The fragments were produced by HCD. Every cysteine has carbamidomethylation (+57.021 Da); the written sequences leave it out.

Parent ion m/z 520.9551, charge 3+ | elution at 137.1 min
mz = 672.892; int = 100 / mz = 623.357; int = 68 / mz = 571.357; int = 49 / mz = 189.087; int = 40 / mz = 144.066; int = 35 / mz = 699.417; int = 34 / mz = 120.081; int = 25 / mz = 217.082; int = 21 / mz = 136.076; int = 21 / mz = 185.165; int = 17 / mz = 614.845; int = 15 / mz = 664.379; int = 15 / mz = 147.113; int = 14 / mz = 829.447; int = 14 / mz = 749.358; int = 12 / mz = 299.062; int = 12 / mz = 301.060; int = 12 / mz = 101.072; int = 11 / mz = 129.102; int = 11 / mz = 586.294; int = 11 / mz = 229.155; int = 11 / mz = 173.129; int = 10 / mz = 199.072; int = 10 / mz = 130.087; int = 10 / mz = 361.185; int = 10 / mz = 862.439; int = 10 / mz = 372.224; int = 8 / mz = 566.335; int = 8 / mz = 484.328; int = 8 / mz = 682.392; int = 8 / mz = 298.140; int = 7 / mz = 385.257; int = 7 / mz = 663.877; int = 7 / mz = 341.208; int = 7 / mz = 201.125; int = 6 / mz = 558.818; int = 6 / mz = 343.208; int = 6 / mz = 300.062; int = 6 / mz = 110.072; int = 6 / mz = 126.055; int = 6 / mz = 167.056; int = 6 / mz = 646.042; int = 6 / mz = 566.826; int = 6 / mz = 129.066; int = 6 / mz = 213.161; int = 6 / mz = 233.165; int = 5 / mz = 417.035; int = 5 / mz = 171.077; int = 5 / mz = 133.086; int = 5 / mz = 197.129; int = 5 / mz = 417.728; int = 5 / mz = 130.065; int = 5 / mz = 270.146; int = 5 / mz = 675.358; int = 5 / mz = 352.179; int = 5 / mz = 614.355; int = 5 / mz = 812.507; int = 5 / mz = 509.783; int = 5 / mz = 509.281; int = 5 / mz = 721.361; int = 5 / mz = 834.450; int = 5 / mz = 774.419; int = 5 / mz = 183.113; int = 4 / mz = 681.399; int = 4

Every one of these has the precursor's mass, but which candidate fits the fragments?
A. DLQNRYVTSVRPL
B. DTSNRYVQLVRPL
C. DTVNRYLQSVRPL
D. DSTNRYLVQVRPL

Pick C, DTVNRYLQSVRPL. Counting the matched b and y ions gives 4 for A, 5 for B, 13 for C and 3 for D.

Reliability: 0.99
Peak identities: 101.072 -> imm(Q) | 136.076 -> imm(Y) | 173.129 -> internal-TV-CO | 183.113 -> internal-TV-H2O | 189.087 -> a2 | 199.072 -> b2-H2O | 201.125 -> internal-TV | 217.082 -> b2 | 229.155 -> y2 | 298.140 -> b3-H2O | 341.208 -> y6-H2O++ | 343.208 -> internal-SVR | 385.257 -> y3 | 484.328 -> y4 | 566.335 -> y9++ | 571.357 -> y5 | 586.294 -> b5 | 614.355 -> y10-H2O++ | 614.845 -> y10-NH3++ | 623.357 -> y10++ | 664.379 -> y11-NH3++ | 672.892 -> y11++ | 681.399 -> y6-H2O | 682.392 -> y6-NH3 | 699.417 -> y6 | 721.361 -> a6 | 749.358 -> b6 | 812.507 -> y7 | 834.450 -> a7 | 862.439 -> b7